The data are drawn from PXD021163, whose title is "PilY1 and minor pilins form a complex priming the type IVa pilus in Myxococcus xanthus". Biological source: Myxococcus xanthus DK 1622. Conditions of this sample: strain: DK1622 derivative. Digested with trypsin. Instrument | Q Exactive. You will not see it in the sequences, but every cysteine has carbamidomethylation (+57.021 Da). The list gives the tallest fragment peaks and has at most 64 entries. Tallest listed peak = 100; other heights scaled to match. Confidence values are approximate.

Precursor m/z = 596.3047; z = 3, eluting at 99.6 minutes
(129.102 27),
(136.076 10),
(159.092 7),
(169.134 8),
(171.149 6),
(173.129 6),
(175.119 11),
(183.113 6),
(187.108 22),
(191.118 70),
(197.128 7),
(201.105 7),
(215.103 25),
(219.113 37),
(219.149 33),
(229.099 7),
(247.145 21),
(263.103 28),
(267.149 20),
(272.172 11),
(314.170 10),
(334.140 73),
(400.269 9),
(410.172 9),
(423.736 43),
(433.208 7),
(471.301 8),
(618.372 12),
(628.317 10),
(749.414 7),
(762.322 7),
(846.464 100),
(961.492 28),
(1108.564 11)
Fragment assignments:
y(1)	175.119
y(2)	272.172
y(3)	400.269
y(4)	471.301
y(5)	618.372
y(6)	749.414
y(7)	846.464
y(7)++	423.736
y(8)	961.492
y(9)	1108.564
y(10)++	628.317
b(2)	219.113
b(3)	334.140
b(4)	433.208
b(2)-H2O	201.105
a(2)	191.118
int(DV-CO)	187.108
int(DV)	215.103
int(VF-CO)	219.149
int(PM)	229.099
int(VF)	247.145
int(FD)	263.103
int(DVV)	314.170
int(FFD)	410.172
Call: AFDVVFFDPMFAKPR (confidence 0.99)
Theoretical neutral mass: 1785.8912 Da
Precursor mass error: +0.6 ppm
Explained intensity: 85%
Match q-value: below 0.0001
Organism: Myxococcus xanthus
Order not fixed by the main ion series: A1-F2